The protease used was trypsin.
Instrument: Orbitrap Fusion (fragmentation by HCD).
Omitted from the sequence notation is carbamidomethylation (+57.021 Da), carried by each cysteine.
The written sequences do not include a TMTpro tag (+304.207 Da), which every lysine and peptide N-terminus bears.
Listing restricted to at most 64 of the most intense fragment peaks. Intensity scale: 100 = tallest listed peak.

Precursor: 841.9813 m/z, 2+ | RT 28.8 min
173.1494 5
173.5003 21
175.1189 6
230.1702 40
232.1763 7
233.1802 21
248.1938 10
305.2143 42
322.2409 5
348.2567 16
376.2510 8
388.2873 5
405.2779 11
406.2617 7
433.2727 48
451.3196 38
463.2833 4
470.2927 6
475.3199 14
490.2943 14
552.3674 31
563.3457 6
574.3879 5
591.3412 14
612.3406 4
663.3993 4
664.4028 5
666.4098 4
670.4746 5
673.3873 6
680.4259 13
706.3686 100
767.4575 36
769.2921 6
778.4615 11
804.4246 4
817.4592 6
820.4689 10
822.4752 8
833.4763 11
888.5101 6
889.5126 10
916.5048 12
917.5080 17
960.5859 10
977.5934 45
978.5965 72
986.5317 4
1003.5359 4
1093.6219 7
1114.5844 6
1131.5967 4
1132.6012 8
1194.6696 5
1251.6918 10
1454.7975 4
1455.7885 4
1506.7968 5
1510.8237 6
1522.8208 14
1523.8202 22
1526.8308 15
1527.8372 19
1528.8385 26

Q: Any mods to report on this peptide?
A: Modifications to report: none.

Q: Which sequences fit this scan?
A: QGTDPISQTK
Assignment confidence: very strong, 99%

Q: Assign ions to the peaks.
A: {"451.3196": "y1", "552.3674": "y2", "680.4259": "y3", "767.4575": "y4", "977.5934": "y6", "433.2727": "b1", "490.2943": "b2", "591.3412": "b3", "706.3686": "b4", "916.5048": "b6", "1003.5359": "b7", "1131.5967": "b8", "663.3993": "y3-17", "405.2779": "a1", "563.3457": "a3", "888.5101": "a6", "833.4763": "parent-17^2", "305.2143": "intact tag"}

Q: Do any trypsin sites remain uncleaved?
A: Missed cleavages: none.

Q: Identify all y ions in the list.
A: y1, y2, y3, y4 and y6.

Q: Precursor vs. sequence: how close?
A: Error -0.9 ppm vs. calculated m/z 841.9821.

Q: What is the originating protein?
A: Kinesin light chain 4 (Klc4, Q5PQM2), residues 496 to 505.